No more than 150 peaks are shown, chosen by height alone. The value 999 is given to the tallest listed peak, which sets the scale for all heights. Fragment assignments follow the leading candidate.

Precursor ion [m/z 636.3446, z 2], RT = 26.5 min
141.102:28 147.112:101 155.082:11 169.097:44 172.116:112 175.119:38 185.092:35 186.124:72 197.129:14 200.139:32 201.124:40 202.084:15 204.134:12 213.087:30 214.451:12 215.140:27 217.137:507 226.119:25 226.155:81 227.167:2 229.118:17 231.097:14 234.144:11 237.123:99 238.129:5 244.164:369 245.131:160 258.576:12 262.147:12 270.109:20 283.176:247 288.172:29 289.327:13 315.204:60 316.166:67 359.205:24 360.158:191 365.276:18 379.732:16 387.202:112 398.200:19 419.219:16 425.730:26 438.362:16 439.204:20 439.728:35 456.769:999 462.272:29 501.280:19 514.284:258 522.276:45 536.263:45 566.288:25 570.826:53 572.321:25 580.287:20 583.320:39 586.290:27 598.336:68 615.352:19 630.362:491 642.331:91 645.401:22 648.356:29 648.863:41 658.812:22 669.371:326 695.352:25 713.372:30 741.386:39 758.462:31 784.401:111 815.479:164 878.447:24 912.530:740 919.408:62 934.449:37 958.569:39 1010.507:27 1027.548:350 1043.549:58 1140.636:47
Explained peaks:
  456.769 y9 2+
  912.530 y9
  217.137 a2
  630.362 y6
  244.164 y2
  1027.548 y10
  514.284 y10 2+
  283.176 int(PGK)
  360.158 b3
  815.479 y8
  245.131 b2
  387.202 int(PAFA)
  147.112 y1
  642.331 b6
  226.155 y2-H2O
  186.124 int(GK)
  598.336 int(PGKPAF)
  316.166 int(PAF)
  315.204 y3
  570.826 y11 2+
  1140.636 y11
  169.097 int(PA)
  201.124 int(LD-CO)
  185.092 int(DP-CO)
  758.462 y7
  213.087 int(DP)
  462.272 y4
  141.102 int(PA-CO)
  1010.507 b10-H2O
  439.204 b4-H2O
  270.109 int(DPG)
  229.118 int(LD)
  379.732 y7 2+
  155.082 int(PG)
Best match: MLDPGKPAFAPK (firm, 99%)
PTMs: none
Chemical formula: C59H94N14O15S
Calculated monoisotopic mass: 1270.6744 Da
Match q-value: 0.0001
Order not shown by the fragments: P7-A8

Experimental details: Sample origin: Arabidopsis thaliana. PSB-D Arabidopsis cell suspension cultures expressing AtEH1-linker-TurboID; biotinylated proteins streptavidin-enriched and digested; LC-MS/MS on Q Exactive; Mascot search; enrichment scored against unrelated-bait TurboID datasets. Sample details: strain: PSB-D; material: cell suspension culture. Proteins were digested with trypsin. The peptides were measured on Q Exactive.